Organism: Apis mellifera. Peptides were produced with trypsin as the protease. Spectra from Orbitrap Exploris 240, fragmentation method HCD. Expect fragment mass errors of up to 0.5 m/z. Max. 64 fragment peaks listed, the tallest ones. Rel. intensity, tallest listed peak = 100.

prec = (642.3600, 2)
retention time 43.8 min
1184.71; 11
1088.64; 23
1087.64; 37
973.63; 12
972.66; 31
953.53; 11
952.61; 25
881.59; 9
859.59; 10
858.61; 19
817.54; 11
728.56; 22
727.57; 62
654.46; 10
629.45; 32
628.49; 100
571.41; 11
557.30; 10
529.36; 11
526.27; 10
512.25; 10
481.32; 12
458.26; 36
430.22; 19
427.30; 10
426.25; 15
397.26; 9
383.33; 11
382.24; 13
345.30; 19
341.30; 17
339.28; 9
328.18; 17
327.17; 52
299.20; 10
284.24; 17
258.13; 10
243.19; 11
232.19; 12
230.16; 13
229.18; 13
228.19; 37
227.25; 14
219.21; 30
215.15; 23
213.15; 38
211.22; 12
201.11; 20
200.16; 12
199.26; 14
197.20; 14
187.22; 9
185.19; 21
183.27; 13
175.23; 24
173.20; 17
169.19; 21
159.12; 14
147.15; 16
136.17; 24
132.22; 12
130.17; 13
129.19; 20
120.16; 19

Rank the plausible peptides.
VPDNMVGLIIGR (confident, 99%)

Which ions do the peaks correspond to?
175.23 y1 | 232.19 y2 | 345.30 y3 | 458.26 y4 | 571.41 y5 | 628.49 y6 | 727.57 y7 | 858.61 y8 | 972.66 y9 | 1087.64 y10 | 1184.71 y11 | 197.20 b2 | 426.25 b4 | 557.30 b5 | 215.15 y2-NH3 | 327.17 y3-H2O | 169.19 a2 | 284.24 a3 | 529.36 a5 | 629.45 y6 isotope | 728.56 y7 isotope | 859.59 y8 isotope | 973.63 y9 isotope | 1088.64 y10 isotope

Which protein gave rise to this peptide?
Far upstream element-binding protein 3 (552294, A0A7M7IG41), residues 114 to 125.